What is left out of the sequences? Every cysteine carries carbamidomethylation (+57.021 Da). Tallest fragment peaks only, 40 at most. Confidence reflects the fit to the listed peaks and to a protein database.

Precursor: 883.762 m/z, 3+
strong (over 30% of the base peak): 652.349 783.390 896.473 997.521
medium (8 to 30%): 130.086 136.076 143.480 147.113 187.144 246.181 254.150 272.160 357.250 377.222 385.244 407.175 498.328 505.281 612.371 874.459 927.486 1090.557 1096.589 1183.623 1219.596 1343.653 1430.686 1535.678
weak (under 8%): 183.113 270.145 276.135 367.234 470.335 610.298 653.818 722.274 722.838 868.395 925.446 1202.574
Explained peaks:
| m/z | ion |
|---|---|
| 147.11 | y1 +K |
| 246.18 | y2 +V |
| 377.22 | y3 +M |
| 505.28 | y4 +Q |
| 652.35 | y5 +F |
| 783.39 | y6 +M |
| 896.47 | y7 +I |
| 997.52 | y8 +T |
| 1096.59 | y9 +V |
| 1183.62 | y10 +S |
| 1343.65 | y11 +C |
| 1430.69 | y12 +S |
| 272.16 | b3 +LSA |
| 385.24 | b4 +L |
| 498.33 | b5 +I |
| 612.37 | b6 +N |
| 927.49 | b10 |
| 1090.56 | b11 +Y |
| 1219.60 | b12 +E |
| 130.09 | y1-NH3 |
| 183.11 | b2-H2O |
| 254.15 | b3-H2O |
| 367.23 | b4-H2O |
| 1202.57 | b12-NH3 |
| 1535.68 | b15-H2O |
| 357.25 | a4 |
| 470.34 | a5 |
| 276.14 | int(FQ) |
| 407.18 | int(MFQ) |
| 136.08 | imm Y |
Candidate peptides:
#1 LSALINSGGNYESCSVTIMFQMVK (prob. 99%)
Molecular formula: C114H185N29O37S3
Calculated monoisotopic mass: 2648.2648 Da
Matched intensity: 87%
Cleavages seen: 18 of 23
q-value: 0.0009
Protein's organism: Caenorhabditis elegans

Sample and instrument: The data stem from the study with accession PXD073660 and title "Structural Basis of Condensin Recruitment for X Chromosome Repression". Sampled organism(s): Caenorhabditis elegans. The study asks how the C. elegans dosage compensation condensin IDC is recruited to the X chromosomes and identifies SDC-3 as an adaptor binding the DPY-27 elbow. Purified recombinant condensin IDC subcomplexes and SDC-3 fragments were cross-linked with BS3 and analysed by cross-linking mass spectrometry to support cryo-EM structural modelling. Enzyme: trypsin. Run on Orbitrap Ascend.